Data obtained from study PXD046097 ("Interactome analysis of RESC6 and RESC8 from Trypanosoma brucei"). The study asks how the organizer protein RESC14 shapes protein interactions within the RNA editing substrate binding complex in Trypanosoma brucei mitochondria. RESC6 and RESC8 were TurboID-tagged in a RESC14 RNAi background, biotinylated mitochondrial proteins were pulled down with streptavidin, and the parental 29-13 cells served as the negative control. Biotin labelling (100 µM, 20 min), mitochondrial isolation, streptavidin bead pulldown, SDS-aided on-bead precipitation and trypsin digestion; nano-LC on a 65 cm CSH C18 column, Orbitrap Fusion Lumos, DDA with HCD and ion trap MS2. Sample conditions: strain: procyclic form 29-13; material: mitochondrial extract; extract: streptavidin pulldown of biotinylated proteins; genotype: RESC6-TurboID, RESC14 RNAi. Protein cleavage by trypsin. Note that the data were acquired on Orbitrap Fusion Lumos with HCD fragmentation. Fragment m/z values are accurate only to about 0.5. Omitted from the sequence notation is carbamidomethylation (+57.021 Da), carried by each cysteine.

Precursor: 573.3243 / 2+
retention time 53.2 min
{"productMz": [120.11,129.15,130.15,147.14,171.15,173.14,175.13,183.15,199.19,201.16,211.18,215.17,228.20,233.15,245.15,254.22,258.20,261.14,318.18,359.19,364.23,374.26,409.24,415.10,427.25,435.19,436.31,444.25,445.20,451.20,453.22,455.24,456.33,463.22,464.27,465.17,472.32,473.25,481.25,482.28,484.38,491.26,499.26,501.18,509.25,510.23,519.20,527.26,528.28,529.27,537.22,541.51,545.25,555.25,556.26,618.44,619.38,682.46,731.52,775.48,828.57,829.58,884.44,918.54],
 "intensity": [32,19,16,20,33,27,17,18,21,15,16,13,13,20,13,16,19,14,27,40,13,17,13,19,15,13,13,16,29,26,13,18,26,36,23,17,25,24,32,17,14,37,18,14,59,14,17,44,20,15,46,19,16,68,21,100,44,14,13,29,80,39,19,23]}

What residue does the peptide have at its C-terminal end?
Lysine (K).

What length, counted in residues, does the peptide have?
10 residues in total.

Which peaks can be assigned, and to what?
120.11	immonium F
129.15	y1-H2O
147.14	y1
171.15	b2
318.18	b3
374.26	y3
415.10	b4 or y7^2
618.44	y5
619.38	y5 M+1
731.52	y6
828.57	y7
829.58	y7 M+1

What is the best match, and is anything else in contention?
LGM(+15.99)PLPFNIK, 0.98

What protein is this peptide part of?
Uncharacterized protein (Tb09.211.3630, Q38DE6), residues 173 to 182.